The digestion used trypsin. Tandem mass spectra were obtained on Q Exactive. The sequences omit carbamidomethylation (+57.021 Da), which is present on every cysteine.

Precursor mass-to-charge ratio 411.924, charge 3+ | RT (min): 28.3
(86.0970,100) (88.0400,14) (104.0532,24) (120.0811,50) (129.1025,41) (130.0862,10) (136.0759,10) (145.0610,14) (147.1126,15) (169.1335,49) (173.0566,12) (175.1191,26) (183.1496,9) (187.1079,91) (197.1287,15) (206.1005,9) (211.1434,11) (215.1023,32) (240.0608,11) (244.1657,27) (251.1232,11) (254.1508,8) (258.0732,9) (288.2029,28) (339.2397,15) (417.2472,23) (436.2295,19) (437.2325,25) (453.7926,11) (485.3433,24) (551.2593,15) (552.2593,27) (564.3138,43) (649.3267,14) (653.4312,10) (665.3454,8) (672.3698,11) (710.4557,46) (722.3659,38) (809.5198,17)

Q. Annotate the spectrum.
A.
- immonium L/I, 86.0970
- a1, 88.0400
- y1-H2O, 129.1025
- y1-NH3, 130.0862
- y1, 147.1126
- a2, 187.1079
- b2, 215.1023
- PVG internal, 254.1508
- PLK internal, 339.2397
- y9(2+), 453.7926
- y4, 485.3433
- y6, 653.4312
- y7, 710.4557
- y8, 809.5198

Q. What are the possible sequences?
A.
1. DVLPVGPAPLKK: 0.99

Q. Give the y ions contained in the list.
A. y1, y4, y6, y7, y8 and y9.

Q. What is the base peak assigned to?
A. The identity of the m/z 86.0970 peak is immonium L/I: the immonium ion of leucine or isoleucine.

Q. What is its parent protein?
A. Uncharacterized protein (M513_07443, A0A085NCD8), residues 230 to 241.